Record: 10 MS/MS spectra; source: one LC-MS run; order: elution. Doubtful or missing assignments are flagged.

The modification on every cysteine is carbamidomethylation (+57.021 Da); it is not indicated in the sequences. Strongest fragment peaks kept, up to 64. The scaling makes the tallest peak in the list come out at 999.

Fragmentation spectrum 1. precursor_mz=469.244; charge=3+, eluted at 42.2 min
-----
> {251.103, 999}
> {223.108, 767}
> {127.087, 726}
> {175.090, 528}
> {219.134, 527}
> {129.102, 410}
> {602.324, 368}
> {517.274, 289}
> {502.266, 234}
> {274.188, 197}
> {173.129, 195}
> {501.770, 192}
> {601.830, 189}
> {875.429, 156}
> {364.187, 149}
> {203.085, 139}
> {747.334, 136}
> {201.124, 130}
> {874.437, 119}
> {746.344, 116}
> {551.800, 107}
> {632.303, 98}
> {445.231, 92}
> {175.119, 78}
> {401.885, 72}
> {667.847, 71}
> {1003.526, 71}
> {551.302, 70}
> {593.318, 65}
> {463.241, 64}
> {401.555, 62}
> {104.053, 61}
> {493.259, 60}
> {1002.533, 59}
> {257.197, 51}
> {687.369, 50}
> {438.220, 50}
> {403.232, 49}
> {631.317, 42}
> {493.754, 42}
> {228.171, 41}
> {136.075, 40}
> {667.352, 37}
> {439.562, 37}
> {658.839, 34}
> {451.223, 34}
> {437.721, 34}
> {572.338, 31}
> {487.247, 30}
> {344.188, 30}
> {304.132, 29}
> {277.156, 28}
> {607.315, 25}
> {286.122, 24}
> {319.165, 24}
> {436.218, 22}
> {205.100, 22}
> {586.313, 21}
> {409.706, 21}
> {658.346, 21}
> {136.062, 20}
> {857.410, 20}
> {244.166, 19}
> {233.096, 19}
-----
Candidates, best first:
#1 AMTVKKDN(+0.98)NEVR (confidence 98%)
Intensity explained: 37%
Protein match: UPF0457 protein SAV2173 (SAV2173, Q931G8)
Protein's organism: Staphylococcus aureus
Fragment matches:
104.053 → imm(M)
175.090 → a2
175.119 → y1
203.085 → b2
274.188 → y2
286.122 → b3-18
304.132 → b3
401.885 → y10^3
403.232 → y3
436.218 → b8-18^2
438.220 → y7^2
445.231 → b8^2
463.241 → parent-18^3
493.259 → y8-18^2
493.754 → y8-17^2
502.266 → y8^2
517.274 → y4
551.800 → y9^2
593.318 → y10-18^2
602.324 → y10^2
632.303 → y5
658.839 → y11-18^2
667.847 → y11^2
747.334 → y6
857.410 → y7-18
875.429 → y7
1003.526 → y8

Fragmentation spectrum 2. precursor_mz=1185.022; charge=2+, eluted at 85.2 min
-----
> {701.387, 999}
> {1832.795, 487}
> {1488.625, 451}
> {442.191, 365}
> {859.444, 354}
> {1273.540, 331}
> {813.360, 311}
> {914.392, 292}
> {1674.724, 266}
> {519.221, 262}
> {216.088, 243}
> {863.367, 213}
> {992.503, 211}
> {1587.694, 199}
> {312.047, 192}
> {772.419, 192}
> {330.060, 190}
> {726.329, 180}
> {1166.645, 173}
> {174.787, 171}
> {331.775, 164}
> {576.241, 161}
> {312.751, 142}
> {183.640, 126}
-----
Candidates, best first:
#1 SGSTGFGTSVNTSSNATSKDESFT (confidence 90%)
Intensity explained: 38%
Fragment matches:
726.329 → y6
813.360 → y7
914.392 → y8
1273.540 → y12
1488.625 → y14
1587.694 → y15
1674.724 → y16
1832.795 → y18

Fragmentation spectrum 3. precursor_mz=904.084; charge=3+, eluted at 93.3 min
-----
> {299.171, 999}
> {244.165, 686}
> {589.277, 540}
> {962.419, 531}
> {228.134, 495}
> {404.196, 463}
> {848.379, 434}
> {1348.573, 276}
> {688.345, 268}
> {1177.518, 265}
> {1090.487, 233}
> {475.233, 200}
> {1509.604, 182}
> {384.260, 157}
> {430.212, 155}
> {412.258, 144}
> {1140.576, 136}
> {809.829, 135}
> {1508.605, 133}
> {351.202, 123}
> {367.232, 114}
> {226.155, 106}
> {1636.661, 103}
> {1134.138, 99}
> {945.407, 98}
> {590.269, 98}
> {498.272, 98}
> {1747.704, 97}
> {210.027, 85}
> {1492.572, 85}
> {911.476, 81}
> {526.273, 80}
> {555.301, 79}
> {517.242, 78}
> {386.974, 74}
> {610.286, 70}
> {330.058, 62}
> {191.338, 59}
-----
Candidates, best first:
#1 LNALM(+15.99)GTGGLQQCGNSQNCVNACPK via the M+2 peak (confidence 90%)
Intensity explained: 79%
Fragment matches:
226.155 → y2-18
228.134 → b2
244.165 → y2
299.171 → b3
384.260 → a4
404.196 → y3
412.258 → b4
475.233 → y4
589.277 → y5
688.345 → y6
809.829 → y14-18^2
848.379 → y7
962.419 → y8
1090.487 → y9
1177.518 → y10
1348.573 → y12
1508.605 → y13
1509.604 → y13 M+1
1636.661 → y14
1747.704 → y15-17

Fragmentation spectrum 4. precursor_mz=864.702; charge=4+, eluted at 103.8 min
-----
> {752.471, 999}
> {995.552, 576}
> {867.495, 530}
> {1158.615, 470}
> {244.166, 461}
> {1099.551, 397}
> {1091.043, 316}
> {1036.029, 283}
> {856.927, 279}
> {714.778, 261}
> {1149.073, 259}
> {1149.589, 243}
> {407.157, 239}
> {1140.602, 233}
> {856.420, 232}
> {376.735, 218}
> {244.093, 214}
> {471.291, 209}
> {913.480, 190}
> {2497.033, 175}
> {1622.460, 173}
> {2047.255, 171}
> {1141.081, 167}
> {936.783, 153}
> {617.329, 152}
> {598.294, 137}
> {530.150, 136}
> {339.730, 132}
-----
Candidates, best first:
#1 ATTEQAKAEVKNPTQNISGTQVYQDPAIVQPK via the M+1 peak (confidence 80%)
#2 other (confidence 20%)
Fragment matches:
244.093 → internal-QD
244.166 → y2
376.735 → y7^2
407.157 → internal-YQD
471.291 → y4
752.471 → y7
856.420 → b16^2
856.927 → b16^2 M+1
867.495 → y8
995.552 → y9
1091.043 → b21-17^2
1099.551 → b21^2
1140.602 → b11-17
1141.081 → y21-17^2
1149.073 → b22^2
1149.589 → y21^2
1158.615 → y10

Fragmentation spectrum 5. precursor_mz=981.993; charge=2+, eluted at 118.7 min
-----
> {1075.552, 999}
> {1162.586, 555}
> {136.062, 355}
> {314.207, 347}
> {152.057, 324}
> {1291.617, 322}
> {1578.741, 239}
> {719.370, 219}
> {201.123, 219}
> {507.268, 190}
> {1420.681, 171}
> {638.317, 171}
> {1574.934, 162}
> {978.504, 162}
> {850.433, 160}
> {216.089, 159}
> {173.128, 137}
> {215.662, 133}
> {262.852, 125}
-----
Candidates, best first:
#1 SLLAGTEESPGATEIFQGR (confidence 99%)
Intensity explained: 68%
Protein match: Inosine-5'-monophosphate dehydrogenase (guaB, P65169)
Protein's organism: Staphylococcus aureus
Fragment matches:
173.128 → a2
201.123 → b2
314.207 → b3
507.268 → y4
850.433 → y7
978.504 → y9
1075.552 → y10
1162.586 → y11
1291.617 → y12
1420.681 → y13
1578.741 → y15

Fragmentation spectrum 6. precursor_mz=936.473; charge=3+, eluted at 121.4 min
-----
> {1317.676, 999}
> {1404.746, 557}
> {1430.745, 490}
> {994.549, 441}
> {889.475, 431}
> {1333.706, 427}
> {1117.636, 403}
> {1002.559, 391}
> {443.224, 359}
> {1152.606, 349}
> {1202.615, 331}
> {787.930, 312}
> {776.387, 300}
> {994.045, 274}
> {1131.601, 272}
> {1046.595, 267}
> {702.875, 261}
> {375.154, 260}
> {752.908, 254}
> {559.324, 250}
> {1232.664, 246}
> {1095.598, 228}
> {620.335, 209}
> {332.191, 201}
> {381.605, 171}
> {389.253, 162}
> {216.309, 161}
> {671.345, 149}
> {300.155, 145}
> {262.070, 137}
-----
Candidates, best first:
#1 SGETEDTTIADIAVATN(+0.98)AGQIKTGSLSR (confidence 90%)
Intensity explained: 47%
Protein match: Enolase (eno, O69174)
Protein's organism: Staphylococcus aureus
Fragment matches:
300.155 → internal-IAD
375.154 → b4
559.324 → y11^2
620.335 → y6
702.875 → y14^2
787.930 → y16^2
994.045 → y20^2
994.549 → y20^2 M+1
1046.595 → y10
1117.636 → y11
1152.606 → y23^2
1232.664 → y12
1333.706 → y13
1404.746 → y14

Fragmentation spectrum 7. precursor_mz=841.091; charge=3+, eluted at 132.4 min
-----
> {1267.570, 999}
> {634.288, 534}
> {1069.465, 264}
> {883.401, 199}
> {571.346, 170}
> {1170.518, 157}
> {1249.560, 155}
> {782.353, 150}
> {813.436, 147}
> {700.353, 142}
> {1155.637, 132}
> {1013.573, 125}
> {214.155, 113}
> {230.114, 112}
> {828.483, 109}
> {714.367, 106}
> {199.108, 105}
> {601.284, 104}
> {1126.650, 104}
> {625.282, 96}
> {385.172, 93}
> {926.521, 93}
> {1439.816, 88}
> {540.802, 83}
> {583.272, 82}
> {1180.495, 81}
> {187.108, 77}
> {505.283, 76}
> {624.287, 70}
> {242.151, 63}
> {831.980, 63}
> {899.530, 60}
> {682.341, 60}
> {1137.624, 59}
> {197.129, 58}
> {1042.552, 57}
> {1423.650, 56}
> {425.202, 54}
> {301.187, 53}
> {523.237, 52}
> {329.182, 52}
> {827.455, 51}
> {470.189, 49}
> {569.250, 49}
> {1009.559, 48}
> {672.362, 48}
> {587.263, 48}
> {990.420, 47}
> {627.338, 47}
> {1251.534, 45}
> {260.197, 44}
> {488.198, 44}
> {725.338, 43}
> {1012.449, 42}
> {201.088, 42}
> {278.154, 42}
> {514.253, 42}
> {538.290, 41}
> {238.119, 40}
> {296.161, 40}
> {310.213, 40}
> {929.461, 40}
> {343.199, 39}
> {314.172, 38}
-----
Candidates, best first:
#1 VSN(+0.98)GDLIIITAGVPTGETGTTNMMK (confidence 90%)
Intensity explained: 65%
Protein match: Pyruvate kinase (pyk, Q99TG5)
Protein's organism: Staphylococcus aureus
Fragment matches:
187.108 → b2
197.129 → internal-VP
199.108 → internal-PT
230.114 → internal-TAG
278.154 → y2
329.182 → internal-TAGV
343.199 → internal-ITAG
385.172 → internal-PTGE
523.237 → y4
569.250 → b6-18
587.263 → b6
624.287 → y5
625.282 → y12-18^2
634.288 → y12^2
672.362 → a7
682.341 → b7-18
700.353 → b7
725.338 → y6
782.353 → y7
813.436 → b8
883.401 → y8
926.521 → b9
1009.559 → b10-18
1012.449 → y9
1069.465 → y10
1137.624 → b12-18
1155.637 → b12
1170.518 → y11
1249.560 → y12-18
1267.570 → y12
1423.650 → y14

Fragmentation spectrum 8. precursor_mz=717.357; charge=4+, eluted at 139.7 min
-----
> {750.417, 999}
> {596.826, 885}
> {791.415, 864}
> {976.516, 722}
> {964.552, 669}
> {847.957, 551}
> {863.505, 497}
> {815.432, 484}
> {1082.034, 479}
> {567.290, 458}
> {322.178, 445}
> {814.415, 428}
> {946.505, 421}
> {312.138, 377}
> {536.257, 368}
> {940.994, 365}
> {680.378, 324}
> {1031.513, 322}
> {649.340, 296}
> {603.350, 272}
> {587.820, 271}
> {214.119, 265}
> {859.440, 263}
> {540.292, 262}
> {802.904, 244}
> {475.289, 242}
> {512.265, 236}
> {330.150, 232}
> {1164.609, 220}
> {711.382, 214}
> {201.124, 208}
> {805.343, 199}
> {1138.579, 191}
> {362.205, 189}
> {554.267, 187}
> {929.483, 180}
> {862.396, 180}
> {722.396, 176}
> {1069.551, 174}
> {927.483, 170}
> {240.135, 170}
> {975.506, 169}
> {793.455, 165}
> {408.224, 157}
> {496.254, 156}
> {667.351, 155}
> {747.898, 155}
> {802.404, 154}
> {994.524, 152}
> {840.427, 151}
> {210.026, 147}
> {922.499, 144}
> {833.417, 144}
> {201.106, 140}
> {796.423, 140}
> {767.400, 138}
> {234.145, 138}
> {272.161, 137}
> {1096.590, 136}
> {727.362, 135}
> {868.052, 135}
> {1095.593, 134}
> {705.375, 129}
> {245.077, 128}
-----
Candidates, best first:
#1 NVVDDNAADVYVKLEYQNPGGSVKDR via the M+1 peak (confidence 90%)
Intensity explained: 18%
Protein match: Cysteine synthase (cysK, P63870)
Protein's organism: Staphylococcus aureus
Fragment matches:
214.119 → b2
240.135 → y7^3
322.178 → y6-18^2
408.224 → y8^2
814.415 → b15-18^2
815.432 → y8
859.440 → b24^3
929.483 → y9
976.516 → y17^2
1069.551 → y19^2

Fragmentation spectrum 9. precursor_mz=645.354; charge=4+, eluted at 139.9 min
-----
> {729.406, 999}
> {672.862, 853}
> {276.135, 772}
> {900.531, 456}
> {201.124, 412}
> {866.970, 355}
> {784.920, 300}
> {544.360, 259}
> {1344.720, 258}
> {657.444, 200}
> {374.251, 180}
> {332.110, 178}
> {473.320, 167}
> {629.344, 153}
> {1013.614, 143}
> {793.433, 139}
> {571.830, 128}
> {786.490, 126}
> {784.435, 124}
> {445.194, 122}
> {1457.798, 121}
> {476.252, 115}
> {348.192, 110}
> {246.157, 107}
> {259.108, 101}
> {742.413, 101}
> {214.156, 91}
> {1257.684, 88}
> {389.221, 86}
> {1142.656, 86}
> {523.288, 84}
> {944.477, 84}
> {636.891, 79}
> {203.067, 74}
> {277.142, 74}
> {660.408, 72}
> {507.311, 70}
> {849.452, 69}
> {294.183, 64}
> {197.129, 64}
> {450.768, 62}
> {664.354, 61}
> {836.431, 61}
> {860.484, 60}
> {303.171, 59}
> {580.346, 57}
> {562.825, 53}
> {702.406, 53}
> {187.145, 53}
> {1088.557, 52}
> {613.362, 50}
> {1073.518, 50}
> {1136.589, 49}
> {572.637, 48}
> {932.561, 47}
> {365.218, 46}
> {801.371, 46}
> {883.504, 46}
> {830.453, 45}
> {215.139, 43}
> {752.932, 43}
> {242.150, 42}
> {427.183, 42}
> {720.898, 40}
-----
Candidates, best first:
#1 TLRELESDETMLVQSGKPVAVFK via the M+1 peak (confidence 90%)
Intensity explained: 12%
Protein match: Urocanate hydratase (hutU, Q931G1)
Protein's organism: Staphylococcus aureus
Fragment matches:
187.145 → a2
197.129 → y3^2
215.139 → b2
294.183 → y2
571.830 → y11-17^2
580.346 → y11^2
613.362 → b5
636.891 → y12^2
660.408 → y6
702.406 → y13^2
742.413 → b6
752.932 → y14^2
932.561 → y9
944.477 → b8
1073.518 → b9
1142.656 → y11-17

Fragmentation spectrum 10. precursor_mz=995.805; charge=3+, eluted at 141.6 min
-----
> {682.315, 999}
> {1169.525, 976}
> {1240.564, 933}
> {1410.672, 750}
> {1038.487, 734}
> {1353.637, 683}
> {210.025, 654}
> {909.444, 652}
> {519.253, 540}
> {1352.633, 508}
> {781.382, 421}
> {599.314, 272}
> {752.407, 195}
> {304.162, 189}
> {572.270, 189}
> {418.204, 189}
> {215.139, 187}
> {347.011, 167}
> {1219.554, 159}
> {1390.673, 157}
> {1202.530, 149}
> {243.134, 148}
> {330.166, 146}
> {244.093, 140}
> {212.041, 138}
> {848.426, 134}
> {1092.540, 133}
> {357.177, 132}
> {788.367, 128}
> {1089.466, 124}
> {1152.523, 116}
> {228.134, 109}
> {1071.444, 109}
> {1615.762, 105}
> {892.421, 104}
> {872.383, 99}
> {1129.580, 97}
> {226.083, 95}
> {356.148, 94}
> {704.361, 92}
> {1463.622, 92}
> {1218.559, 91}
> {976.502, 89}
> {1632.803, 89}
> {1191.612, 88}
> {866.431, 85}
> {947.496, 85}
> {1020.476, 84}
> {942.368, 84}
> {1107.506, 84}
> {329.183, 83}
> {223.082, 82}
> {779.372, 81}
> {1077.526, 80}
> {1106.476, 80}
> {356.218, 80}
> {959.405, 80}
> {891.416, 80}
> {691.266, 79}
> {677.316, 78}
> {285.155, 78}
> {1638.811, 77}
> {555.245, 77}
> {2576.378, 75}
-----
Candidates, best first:
#1 TLNNEN(+0.98)GQSFIENLGLAMEQVYTNER (confidence 90%)
Intensity explained: 67%
Fragment matches:
215.139 → b2
226.083 → internal-NE-18
228.134 → internal-LN
243.134 → internal-IE
244.093 → internal-NE
285.155 → internal-NLG
304.162 → y2
329.183 → b3
357.177 → internal-IEN
418.204 → y3
519.253 → y4
555.245 → b5-17
572.270 → b5
682.315 → y5
781.382 → y6
872.383 → b8
892.421 → y7-17
909.444 → y7
942.368 → b9-17
959.405 → b9
1020.476 → y8-18
1038.487 → y8
1089.466 → b10-17
1106.476 → b10
1169.525 → y9
1202.530 → b11-17
1219.554 → b11
1240.564 → y10
1353.637 → y11
1410.672 → y12

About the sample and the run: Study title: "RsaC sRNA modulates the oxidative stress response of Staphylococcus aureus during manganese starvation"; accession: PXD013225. The sample material stems from Staphylococcus aureus. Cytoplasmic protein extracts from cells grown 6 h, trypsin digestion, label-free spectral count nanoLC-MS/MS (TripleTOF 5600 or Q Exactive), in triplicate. Experimental condition: material: cytoplasmic proteins; method: label-free nanoLC-MS/MS. Protein cleavage by trypsin.